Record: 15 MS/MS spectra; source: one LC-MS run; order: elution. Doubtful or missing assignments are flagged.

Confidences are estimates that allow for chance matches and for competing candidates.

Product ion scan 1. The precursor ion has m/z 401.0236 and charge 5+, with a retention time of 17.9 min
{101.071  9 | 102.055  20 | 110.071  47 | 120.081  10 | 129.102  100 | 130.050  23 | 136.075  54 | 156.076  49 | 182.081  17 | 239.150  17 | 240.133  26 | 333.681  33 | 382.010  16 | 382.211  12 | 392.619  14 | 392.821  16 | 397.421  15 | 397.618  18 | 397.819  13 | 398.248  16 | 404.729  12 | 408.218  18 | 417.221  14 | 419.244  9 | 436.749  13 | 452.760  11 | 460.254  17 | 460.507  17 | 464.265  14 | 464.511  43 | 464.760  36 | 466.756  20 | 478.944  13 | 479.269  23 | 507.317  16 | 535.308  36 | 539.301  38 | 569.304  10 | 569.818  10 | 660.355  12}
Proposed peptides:
#1 (ac)-SQKPAKEGPRLSKNQKY: 90%
Calculated monoisotopic mass: 2000.0803 Da
Neutral mass: 2000.082 Da
Identified fragments: 101.07 imm Q | 102.06 a1 | 130.05 b1 | 136.08 imm Y | 182.08 y1 | 397.42 p-H2O^5 | 397.62 p-NH3^5 | 397.82 p-NH3^5 13C | 539.30 y14+++ | 660.36 y11++

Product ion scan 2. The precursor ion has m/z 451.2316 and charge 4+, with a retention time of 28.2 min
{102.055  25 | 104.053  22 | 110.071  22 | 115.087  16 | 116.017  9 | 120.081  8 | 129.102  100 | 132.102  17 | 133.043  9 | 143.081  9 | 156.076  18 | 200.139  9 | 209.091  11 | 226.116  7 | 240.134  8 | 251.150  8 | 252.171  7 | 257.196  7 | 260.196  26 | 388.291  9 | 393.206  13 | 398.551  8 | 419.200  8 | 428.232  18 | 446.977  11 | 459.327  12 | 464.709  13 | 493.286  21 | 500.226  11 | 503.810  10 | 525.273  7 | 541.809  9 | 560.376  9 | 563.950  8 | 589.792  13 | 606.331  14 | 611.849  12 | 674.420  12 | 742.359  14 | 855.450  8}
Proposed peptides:
#1 NKIHMGSC(cam)AENTAKKL: 98%
Calculated monoisotopic mass: 1800.8975 Da
Neutral mass: 1800.897 Da
Identified fragments: 102.06 imm E | 104.05 imm M | 110.07 imm H | 132.10 y1 | 133.04 imm C(cam) | 226.12 b2-NH3 | 260.20 y2 | 388.29 y3 | 446.98 p-NH3++++ | 459.33 y4 | 464.71 b8++ | 493.29 b4 | 500.23 b9++ | 560.38 y5 | 589.79 y11++ | 674.42 y6

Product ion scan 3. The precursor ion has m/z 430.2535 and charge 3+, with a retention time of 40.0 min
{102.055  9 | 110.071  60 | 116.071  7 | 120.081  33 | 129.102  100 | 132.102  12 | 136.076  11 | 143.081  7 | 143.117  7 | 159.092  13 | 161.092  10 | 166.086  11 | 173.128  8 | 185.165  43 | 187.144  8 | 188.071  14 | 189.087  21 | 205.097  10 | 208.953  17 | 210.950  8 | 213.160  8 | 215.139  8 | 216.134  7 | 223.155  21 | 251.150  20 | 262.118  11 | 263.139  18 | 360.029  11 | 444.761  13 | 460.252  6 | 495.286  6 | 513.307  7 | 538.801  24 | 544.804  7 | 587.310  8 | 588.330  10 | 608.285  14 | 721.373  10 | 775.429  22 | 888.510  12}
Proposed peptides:
#1 LVSTLGEKSGKGL: 99%
Calculated monoisotopic mass: 1287.7398 Da
Neutral mass: 1287.739 Da
Identified fragments: 102.06 imm E | 132.10 y1 | 185.17 a2 | 213.16 b2 | 444.76 y9++ | 495.29 y10++ | 538.80 y11++ | 588.33 y12++ | 775.43 y8 | 888.51 y9

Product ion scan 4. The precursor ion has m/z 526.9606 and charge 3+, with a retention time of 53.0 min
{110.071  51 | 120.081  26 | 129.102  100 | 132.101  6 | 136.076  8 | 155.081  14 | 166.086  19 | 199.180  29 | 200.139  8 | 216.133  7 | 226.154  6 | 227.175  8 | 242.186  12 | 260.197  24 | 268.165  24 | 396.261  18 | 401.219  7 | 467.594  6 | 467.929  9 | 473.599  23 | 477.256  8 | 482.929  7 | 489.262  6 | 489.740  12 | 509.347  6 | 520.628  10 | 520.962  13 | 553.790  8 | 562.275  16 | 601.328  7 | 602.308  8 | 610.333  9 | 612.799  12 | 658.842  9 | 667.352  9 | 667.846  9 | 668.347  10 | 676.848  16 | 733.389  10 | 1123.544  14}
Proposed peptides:
#1 ILKTPKEDLC(cam)SKF: 90%
Calculated monoisotopic mass: 1577.8487 Da
Neutral mass: 1577.860 Da
Identified fragments: 120.08 imm F | 166.09 y1 | 199.18 a2 | 227.18 b2 | 489.26 y12+++ | 562.28 y9++ | 612.80 y10++ | 667.85 y11-H2O++ | 668.35 y11-H2O++ 13C | 676.85 y11++ | 733.39 y12++ | 1123.54 y9

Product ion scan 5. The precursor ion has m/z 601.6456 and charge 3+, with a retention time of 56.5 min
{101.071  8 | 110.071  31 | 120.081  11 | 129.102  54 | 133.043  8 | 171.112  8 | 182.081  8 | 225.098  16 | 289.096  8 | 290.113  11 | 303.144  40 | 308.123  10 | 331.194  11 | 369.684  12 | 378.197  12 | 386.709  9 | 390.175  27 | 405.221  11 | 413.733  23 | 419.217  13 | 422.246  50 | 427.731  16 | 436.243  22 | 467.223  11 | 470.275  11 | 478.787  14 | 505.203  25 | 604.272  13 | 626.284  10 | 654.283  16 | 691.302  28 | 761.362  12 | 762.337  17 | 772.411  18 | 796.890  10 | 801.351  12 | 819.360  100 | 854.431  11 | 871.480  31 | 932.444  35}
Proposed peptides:
#1 KKLNC(cam)QVIGASVDSHF: 99%
Calculated monoisotopic mass: 1801.9145 Da
Neutral mass: 1801.915 Da
Identified fragments: 101.07 imm Q | 110.07 imm H | 120.08 imm F | 129.10 b2++ | 133.04 imm C(cam) | 171.11 IG internal | 225.10 SH internal | 289.10 C(cam)Q internal | 303.14 y2 | 378.20 b6-NH3++ | 386.71 b6++ | 390.18 y3 | 427.73 b7-NH3++ | 436.24 b7++ | 505.20 y4 | 604.27 y5 | 691.30 y6 | 762.34 y7 | 772.41 b6 | 801.35 y8-H2O | 819.36 y8 | 871.48 b7 | 932.44 y9

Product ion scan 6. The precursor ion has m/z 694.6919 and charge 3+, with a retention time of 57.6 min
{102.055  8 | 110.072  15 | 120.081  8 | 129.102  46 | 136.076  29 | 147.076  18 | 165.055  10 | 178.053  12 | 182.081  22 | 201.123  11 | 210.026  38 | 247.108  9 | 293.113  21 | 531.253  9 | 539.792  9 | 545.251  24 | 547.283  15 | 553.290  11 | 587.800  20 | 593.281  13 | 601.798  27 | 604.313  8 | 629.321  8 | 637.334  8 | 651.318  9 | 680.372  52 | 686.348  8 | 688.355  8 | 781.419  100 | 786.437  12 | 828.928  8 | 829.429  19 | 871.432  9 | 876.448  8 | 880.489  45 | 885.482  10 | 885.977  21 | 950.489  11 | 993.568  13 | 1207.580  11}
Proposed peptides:
#1 ASKKQQC(cam)EELVTGTVRTF: 60%
Neutral mass: 2081.054 Da
Identified fragments: 102.06 imm E | 120.08 imm F | 201.12 VT internal | 545.25 b9++ | 553.29 y10-NH3++ | 593.28 b10-NH3++ | 601.80 b10++ | 680.37 y6 | 781.42 y7 | 880.49 y8 | 950.49 b17-NH3++ | 993.57 y9

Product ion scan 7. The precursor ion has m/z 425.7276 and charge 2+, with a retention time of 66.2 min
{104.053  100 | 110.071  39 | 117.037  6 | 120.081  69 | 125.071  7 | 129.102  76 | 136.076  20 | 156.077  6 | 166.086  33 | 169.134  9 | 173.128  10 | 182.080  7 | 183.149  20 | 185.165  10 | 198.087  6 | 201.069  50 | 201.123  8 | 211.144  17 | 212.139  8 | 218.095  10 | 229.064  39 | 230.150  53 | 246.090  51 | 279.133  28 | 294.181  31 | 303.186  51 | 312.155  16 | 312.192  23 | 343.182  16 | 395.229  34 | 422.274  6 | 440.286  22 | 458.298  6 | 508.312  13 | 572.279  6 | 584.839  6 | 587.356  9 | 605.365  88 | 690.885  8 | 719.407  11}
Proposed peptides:
#1 MNPLTKF: 99%
Calculated monoisotopic mass: 849.4419 Da
Neutral mass: 849.441 Da
Identified fragments: 104.05 imm M | 120.08 imm F | 166.09 y1 | 183.15 PL-CO internal | 211.14 PL internal | 212.14 TK-H2O internal | 218.10 a2 | 229.06 b2-NH3 | 230.15 TK internal | 246.09 b2 | 294.18 y2 | 303.19 y5++ | 312.19 PLT internal | 395.23 y3 | 440.29 PLTK internal | 508.31 y4 | 587.36 y5-H2O | 605.37 y5 | 719.41 y6

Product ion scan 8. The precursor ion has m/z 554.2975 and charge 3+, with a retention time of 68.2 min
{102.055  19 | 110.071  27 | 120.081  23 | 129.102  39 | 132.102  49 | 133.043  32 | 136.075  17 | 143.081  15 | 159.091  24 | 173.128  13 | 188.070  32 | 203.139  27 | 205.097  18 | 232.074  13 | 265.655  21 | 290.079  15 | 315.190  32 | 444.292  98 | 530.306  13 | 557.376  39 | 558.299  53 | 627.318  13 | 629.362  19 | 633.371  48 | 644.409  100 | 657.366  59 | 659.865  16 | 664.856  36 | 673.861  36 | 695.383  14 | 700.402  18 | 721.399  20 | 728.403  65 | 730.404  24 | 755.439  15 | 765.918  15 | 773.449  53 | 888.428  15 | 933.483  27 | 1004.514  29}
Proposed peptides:
#1 STRNVVAC(cam)ESIGRVL: 99%
Calculated monoisotopic mass: 1659.8726 Da
Neutral mass: 1659.871 Da
Identified fragments: 102.06 imm E | 132.10 y1 | 133.04 imm C(cam) | 232.07 AC(cam) internal | 290.08 C(cam)E internal | 444.29 y4 | 530.31 a5 | 557.38 y5 | 558.30 b5 | 644.41 y6 | 657.37 b6 | 728.40 b7 | 755.44 y7-H2O | 773.45 y7 | 888.43 b8 | 933.48 y8 | 1004.51 y9

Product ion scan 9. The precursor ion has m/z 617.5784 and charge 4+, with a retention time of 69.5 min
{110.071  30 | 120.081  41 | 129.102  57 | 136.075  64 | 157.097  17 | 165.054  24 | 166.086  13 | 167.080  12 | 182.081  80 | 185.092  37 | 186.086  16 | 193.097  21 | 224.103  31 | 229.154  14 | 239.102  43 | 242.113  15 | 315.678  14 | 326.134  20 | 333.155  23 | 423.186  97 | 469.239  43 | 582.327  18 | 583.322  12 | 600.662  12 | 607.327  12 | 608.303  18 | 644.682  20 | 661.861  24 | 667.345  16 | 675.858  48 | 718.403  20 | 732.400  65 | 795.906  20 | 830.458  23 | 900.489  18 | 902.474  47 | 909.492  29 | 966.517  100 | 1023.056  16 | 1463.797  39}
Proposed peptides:
#1 LKDGRVVTSEQHIPVSANLPSGY: 90%
Calculated monoisotopic mass: 2466.2867 Da
Neutral mass: 2466.284 Da
Identified fragments: 110.07 imm H | 136.08 imm Y | 157.10 PS-CO internal | 167.08 PS-H2O internal | 182.08 y1 | 185.09 PS internal | 186.09 AN internal | 224.10 PSG-H2O internal | 239.10 y2 | 242.11 PSG internal | 326.13 y3 | 423.19 y4 | 469.24 PVSAN internal | 582.33 PVSANL internal | 607.33 b11++ | 644.68 b18+++ | 667.35 b12-NH3++ | 675.86 b12++ | 732.40 b13++ | 830.46 b15++ | 900.49 b17-H2O++ | 909.49 b17++ | 966.52 b18++ | 1023.06 b19++ | 1463.80 b13

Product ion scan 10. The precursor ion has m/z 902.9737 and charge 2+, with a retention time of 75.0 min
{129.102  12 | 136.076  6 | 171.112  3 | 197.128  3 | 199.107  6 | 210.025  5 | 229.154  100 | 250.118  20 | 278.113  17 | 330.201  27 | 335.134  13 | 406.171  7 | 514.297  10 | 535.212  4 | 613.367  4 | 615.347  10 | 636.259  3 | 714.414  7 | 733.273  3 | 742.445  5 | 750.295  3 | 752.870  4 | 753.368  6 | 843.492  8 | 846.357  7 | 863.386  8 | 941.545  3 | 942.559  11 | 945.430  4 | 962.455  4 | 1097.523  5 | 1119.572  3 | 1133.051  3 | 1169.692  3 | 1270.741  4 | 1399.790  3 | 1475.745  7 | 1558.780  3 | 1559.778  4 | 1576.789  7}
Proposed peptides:
#1 NYGAETNIVTKQGVTPL: 99%
Calculated monoisotopic mass: 1803.9367 Da
Neutral mass: 1803.933 Da
Identified fragments: 136.08 imm Y | 171.11 TP-CO internal | 199.11 TP internal | 229.15 y2 | 250.12 a2 | 278.11 b2 | 330.20 y3 | 335.13 b3 | 406.17 b4 | 535.21 b5 | 636.26 b6 | 733.27 b7-NH3 | 742.45 y7 | 750.30 b7 | 843.49 y8 | 846.36 b8-NH3 | 863.39 b8 | 942.56 y9 | 945.43 b9-NH3 | 962.46 b9 | 1169.69 y11 | 1270.74 y12 | 1475.75 b14 | 1558.78 b15-H2O | 1559.78 b15-NH3 | 1576.79 b15

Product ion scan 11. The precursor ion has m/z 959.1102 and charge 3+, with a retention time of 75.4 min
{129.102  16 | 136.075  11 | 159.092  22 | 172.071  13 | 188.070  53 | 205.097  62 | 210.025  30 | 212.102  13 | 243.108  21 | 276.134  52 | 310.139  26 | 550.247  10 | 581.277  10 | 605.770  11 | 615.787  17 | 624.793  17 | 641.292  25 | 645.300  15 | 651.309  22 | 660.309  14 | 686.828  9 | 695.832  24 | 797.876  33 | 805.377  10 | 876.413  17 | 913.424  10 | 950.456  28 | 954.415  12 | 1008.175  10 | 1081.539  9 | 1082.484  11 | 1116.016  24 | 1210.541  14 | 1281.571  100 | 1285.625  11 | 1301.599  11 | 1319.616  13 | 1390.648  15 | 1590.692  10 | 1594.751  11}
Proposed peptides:
#1 GNAYPHWQQQAPPDPAKAGTDPNSAAW: 90%
Calculated monoisotopic mass: 2874.3110 Da
Neutral mass: 2874.309 Da
Identified fragments: 136.08 imm Y | 159.09 imm W | 172.07 b2 | 205.10 y1 | 212.10 PN internal | 243.11 b3 | 276.13 y2 | 310.14 PPD internal | 605.77 b10++ | 641.29 b11++ | 645.30 y6 | 797.88 y16++ | 805.38 PHWQQQ internal | 954.42 b8 | 1082.48 b9 | 1116.02 b21++ | 1210.54 b10 | 1281.57 b11 | 1285.63 y13 | 1590.69 b14 | 1594.75 y16

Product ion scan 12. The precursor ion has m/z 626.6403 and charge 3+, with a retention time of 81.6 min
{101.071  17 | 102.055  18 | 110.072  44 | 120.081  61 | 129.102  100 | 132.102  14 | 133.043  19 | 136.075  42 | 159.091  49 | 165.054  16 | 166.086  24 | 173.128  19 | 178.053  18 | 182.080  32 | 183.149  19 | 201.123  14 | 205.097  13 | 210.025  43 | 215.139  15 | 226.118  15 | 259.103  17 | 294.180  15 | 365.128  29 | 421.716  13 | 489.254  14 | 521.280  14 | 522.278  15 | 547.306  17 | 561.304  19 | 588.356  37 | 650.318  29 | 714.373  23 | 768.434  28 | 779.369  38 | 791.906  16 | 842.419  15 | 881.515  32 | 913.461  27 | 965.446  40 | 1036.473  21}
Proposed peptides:
#1 ANRFPQQAWEEARQF: 99%
Calculated monoisotopic mass: 1876.8969 Da
Neutral mass: 1876.899 Da
Identified fragments: 101.07 imm Q | 102.06 imm E | 120.08 imm F | 159.09 imm W | 166.09 y1 | 421.72 b7++ | 489.25 b4 | 521.28 y4 | 650.32 y5 | 714.37 b6 | 779.37 y6 | 842.42 b7 | 913.46 b8 | 965.45 y7 | 1036.47 y8

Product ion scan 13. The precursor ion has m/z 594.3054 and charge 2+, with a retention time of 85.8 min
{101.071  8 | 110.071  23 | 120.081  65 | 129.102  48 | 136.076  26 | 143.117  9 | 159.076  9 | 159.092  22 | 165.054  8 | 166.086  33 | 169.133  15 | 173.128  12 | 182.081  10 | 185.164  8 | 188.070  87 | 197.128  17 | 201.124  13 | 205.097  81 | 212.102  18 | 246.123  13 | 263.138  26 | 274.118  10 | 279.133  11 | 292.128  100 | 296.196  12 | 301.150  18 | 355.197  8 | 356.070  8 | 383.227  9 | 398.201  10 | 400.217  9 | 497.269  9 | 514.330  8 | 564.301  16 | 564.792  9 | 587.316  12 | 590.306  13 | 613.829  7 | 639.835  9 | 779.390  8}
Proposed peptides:
#1 GTAAVNSPVVSW: 99%
Calculated monoisotopic mass: 1186.5982 Da
Neutral mass: 1186.596 Da
Identified fragments: 159.08 b2 | 159.09 imm W | 205.10 y1 | 212.10 b3-H2O | 274.12 y2-H2O | 292.13 y2 | 296.20 PVV internal | 301.15 b4 | 383.23 SPVV internal | 398.20 VNSP internal | 400.22 b5 | 587.32 y5

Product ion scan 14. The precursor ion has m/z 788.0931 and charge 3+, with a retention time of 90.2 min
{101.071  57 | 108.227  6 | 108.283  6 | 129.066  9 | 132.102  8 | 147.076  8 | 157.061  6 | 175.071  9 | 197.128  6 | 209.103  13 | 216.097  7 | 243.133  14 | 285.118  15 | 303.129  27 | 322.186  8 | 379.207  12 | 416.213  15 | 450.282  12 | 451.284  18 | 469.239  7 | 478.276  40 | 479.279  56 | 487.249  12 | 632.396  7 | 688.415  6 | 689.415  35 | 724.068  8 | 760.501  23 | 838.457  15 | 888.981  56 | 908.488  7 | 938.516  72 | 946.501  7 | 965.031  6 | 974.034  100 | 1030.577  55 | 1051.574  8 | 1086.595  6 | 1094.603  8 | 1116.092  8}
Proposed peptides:
#1 SSQLAVTVGPGERRIGPGEPLEL: 90%
Calculated monoisotopic mass: 2361.2652 Da
Neutral mass: 2361.257 Da
Identified fragments: 101.07 imm Q | 132.10 y1 | 147.08 a2 | 157.06 b2-H2O | 175.07 b2 | 216.10 SQ internal | 243.13 y2-H2O | 285.12 b3-H2O | 303.13 b3 | 416.21 b4 | 469.24 b5-H2O | 487.25 b5 | 838.46 y16++ | 888.98 y17++ | 938.52 y18++ | 946.50 b19++ | 965.03 y19-H2O++ | 974.03 y19++ | 1030.58 y20++ | 1051.57 b21++ | 1094.60 y21++ | 1116.09 b22++

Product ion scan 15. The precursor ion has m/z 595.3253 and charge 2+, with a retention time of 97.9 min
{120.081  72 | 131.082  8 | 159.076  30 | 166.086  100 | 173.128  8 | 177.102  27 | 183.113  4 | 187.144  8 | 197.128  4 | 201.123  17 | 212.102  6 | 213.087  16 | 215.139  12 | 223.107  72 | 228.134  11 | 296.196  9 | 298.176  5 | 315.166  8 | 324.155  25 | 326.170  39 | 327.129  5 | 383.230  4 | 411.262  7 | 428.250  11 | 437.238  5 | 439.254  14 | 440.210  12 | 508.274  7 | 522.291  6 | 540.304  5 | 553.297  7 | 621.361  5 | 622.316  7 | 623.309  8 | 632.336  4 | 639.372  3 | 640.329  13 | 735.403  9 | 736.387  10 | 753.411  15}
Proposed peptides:
#1 LSLNPDIITGF: 99%
Calculated monoisotopic mass: 1188.6390 Da
Neutral mass: 1188.636 Da
Identified fragments: 120.08 imm F | 131.08 TG-CO internal | 159.08 TG internal | 166.09 y1 | 173.13 a2 | 183.11 b2-H2O | 187.14 IT-CO internal | 197.13 IT-H2O internal | 201.12 b2 | 212.10 NP internal | 213.09 PD internal | 215.14 IT internal | 223.11 y2 | 228.13 LN internal | 296.20 b3-H2O | 315.17 SLN internal | 324.16 y3 | 326.17 PDI internal | 327.13 NPD internal | 428.25 b4 | 437.24 y4 | 439.25 PDII internal | 440.21 LNPD internal | 508.27 b5-NH3 | 540.30 PDIIT internal | 622.32 b6-H2O | 640.33 b6 | 735.40 b7-H2O | 736.39 b7-NH3 | 753.41 b7

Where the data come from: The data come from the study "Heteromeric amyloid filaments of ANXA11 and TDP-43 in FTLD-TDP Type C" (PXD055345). Sample from Homo sapiens. Experimental condition: material: prefrontal cortex, sarkosyl-insoluble filament extract; clinical group: FTLD-TDP type C; extract: sarkosyl-insoluble, chymotrypsin digest; fraction: 4. The protein sample was treated with chymotrypsin for digestion. Instrument: Q Exactive Plus (fragmentation by HCD).